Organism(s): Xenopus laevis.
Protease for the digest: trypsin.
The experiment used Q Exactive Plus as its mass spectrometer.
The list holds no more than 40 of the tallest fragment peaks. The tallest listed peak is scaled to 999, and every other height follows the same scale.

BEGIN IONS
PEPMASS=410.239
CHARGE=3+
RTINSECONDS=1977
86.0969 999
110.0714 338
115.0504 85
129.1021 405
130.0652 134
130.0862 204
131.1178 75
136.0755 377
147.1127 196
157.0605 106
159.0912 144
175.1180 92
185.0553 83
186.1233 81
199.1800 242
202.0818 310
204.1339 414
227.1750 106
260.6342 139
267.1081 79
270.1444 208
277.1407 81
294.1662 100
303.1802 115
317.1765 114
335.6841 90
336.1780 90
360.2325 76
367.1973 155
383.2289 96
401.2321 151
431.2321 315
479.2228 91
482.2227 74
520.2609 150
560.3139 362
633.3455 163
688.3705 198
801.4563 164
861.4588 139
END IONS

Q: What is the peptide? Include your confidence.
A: SNIILQAEGKR (prob. 0.99)

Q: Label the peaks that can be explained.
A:
y1: 175.1180
y3: 360.2325
y5: 560.3139
y6: 688.3705
y7: 801.4563
y7^2+: 401.2321
b2: 202.0818
y6-H2O^2+: 335.6841
y6-NH3^2+: 336.1780
b2-NH3: 185.0553
L/I immonium: 86.0969
Likely co-fragmented peptide: HRPELIDYGK, 3+, precursor 409.89. Ions: y1 147.1127, y2 204.1339, b2 294.1662, y3 367.1973, y4 482.2227, b4 520.2609, b5 633.3455, b7 861.4588